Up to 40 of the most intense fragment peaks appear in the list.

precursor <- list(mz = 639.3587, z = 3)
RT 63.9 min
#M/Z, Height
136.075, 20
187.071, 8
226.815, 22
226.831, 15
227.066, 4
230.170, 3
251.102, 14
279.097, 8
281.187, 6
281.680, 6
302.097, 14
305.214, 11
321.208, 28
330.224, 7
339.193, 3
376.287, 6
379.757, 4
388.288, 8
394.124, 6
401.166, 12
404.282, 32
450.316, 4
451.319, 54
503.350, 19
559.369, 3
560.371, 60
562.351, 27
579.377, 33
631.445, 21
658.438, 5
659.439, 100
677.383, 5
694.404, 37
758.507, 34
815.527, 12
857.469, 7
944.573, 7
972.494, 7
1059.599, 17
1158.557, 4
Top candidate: [TMTpro]-VVGVVGEDYDQK[TMTpro] (very strong, 99%)
Modifications: a TMTpro tag on the N-terminus and a TMTpro tag on K12
Calculated mass: 1915.0548 Da
Mass error: -0.3 ppm
Matched intensity: 84%
Backbone bonds with an ion: 11 of 11
Protein's organism: Bdellovibrio bacteriovorus
Peak annotations:
| m/z | ion |
|---|---|
| 451.32 | y1 |
| 579.38 | y2 |
| 694.40 | y3 |
| 857.47 | y4 |
| 972.49 | y5 |
| 1158.56 | y7 |
| 404.28 | b1 |
| 503.35 | b2 |
| 560.37 | b3 |
| 659.44 | b4 |
| 758.51 | b5 |
| 815.53 | b6 |
| 944.57 | b7 |
| 1059.60 | b8 |
| 562.35 | y2-NH3 |
| 281.68 | y2-NH3++ |
| 677.38 | y3-NH3 |
| 339.19 | y3-NH3++ |
| 376.29 | a1 |
| 631.45 | a4 |
| 187.07 | int. GE |
| 251.10 | int. DY-CO |
| 279.10 | int. DY |
| 302.10 | int. GED |
| 394.12 | int. DYD |
| 401.17 | int. VGED |
| 136.08 | imm. Y |
| 305.21 | intact tag |

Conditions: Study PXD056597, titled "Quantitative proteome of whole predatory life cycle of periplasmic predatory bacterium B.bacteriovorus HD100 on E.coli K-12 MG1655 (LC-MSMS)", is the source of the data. Sample origin: Bdellovibrio bacteriovorus HD100. The proteins had been digested by trypsin. MS instrument: Orbitrap Fusion Lumos.